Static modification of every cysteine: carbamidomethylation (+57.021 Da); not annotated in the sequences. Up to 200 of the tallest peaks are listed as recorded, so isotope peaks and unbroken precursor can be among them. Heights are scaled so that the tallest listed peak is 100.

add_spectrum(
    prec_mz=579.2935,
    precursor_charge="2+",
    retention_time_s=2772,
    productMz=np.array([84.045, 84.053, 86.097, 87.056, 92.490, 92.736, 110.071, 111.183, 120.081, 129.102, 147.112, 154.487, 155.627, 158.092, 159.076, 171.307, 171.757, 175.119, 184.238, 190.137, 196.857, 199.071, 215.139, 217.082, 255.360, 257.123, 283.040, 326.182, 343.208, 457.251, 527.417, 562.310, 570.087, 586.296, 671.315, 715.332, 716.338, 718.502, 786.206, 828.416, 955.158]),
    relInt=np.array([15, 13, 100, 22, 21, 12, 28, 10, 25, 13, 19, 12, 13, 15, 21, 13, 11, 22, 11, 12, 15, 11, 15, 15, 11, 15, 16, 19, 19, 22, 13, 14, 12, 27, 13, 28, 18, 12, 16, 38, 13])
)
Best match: ESILEENPAR
ID confidence: near certain, 99%
Calculated monoisotopic mass: 1156.5724 Da
Precursor error: +0.0 ppm
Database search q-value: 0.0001
Measured neutral mass: 1156.572 Da
Order not shown by the fragments: E1-S2, P8-A9
Peak identities:
mz,ion
84.045,immonium E-H2O
86.097,immonium L/I
87.056,immonium N
158.092,y1-NH3
175.119,y1
199.071,b2-H2O
217.082,b2
326.182,y3-NH3
343.208,y3
457.251,y4
586.296,y5
715.332,y6
716.338,y6 isotope
828.416,y7

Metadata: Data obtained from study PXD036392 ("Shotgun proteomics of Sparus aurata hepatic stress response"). The sample was sourced from Sparus aurata. The sample: material: liver; trial: overcrowding; time: 54 days. The proteins were cleaved with trypsin. The instrument was Q Exactive.